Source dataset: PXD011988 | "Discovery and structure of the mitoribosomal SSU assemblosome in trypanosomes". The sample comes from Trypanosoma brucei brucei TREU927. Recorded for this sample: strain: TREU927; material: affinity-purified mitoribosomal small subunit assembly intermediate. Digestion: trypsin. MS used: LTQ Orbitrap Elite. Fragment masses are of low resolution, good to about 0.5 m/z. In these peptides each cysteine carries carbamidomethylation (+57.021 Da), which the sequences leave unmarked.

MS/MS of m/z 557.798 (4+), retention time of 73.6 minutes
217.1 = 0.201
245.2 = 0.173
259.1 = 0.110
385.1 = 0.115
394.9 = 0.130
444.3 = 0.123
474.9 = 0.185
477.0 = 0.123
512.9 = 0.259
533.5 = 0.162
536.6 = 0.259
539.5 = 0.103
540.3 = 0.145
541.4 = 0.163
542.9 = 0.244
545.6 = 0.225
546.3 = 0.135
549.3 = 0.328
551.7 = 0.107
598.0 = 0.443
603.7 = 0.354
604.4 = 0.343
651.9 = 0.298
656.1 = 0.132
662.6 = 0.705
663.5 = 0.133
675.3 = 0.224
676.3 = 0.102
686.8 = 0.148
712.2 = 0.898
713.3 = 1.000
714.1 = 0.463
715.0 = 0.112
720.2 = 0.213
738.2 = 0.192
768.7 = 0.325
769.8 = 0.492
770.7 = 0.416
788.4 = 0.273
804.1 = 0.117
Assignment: QFGSMAALVEELVIHASNRR
Certainty: 0.99
Runners-up: n/a
Molecular formula: C96H158N30O29S | Calculated mass: 2227.1532 Da | Matched intensity: 39% | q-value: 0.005 | Source protein: Manganese/iron superoxide dismutase C-terminal domain-containing protein (Tb04.26G5.610, Q585I1) | Order not fixed by the main ion series: Q1-F2, G3-A6, E11-L12, V13-R20
Assignments: 259.1 = b2-NH3 | 477.0 = y8^2+ | 512.9 = y13^3+ | 536.6 = y14^3+ | 598.0 = y10^2+ | 651.9 = y18^3+ | 662.6 = y11^2+ | 675.3 = b7-H2O | 676.3 = b7-H2O 13C | 712.2 = y12^2+ | 768.7 = y13^2+ | 788.4 = b8-H2O | 804.1 = y14^2+